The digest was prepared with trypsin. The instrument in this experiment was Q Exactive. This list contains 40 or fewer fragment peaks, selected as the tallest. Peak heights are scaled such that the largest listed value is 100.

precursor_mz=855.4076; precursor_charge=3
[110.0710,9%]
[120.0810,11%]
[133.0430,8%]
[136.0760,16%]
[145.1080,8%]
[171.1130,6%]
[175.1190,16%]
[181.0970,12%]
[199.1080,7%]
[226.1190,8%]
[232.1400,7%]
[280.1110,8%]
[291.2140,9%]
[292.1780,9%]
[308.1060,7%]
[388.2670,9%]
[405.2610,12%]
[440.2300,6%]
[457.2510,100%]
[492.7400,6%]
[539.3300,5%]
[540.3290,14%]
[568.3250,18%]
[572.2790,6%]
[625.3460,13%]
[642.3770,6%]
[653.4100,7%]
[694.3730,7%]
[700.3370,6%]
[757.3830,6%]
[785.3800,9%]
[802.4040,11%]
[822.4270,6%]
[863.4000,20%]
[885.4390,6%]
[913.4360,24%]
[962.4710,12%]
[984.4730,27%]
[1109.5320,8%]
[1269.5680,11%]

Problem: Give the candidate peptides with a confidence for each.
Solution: [iTRAQ4plex]-FLYGC[Carbamidomethyl]QAPTIC[Carbamidomethyl]FVYQDPQGR
Probability correct: 0.99

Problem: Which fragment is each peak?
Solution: 457.2510 [y4], 984.4730 [b7], 913.4360 [b6], 863.4000 [y7], 568.3250 [b3], 136.0760 [imm. Y], 175.1190 [y1], 540.3290 [a3], 625.3460 [b4], 962.4710 [y8], 405.2610 [b2], 181.0970 [internal PT-H2O], 120.0810 [imm. F], 1269.5680 [y10], 292.1780 [b1], 785.3800 [b5], 226.1190 [internal PQ], 145.1080 [cleaved tag], 280.1110 [internal C[Carbamidomethyl]F-CO], 1109.5320 [y9], 133.0430 [imm. C(cam)], 232.1400 [y2], 308.1060 [internal C[Carbamidomethyl]F], 199.1080 [internal PT], 572.2790 [y5], 757.3830 [a5], 171.1130 [internal PT-CO], 440.2300 [y4-NH3], 700.3370 [y6], 885.4390 [a6]

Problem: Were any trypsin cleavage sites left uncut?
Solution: There are none.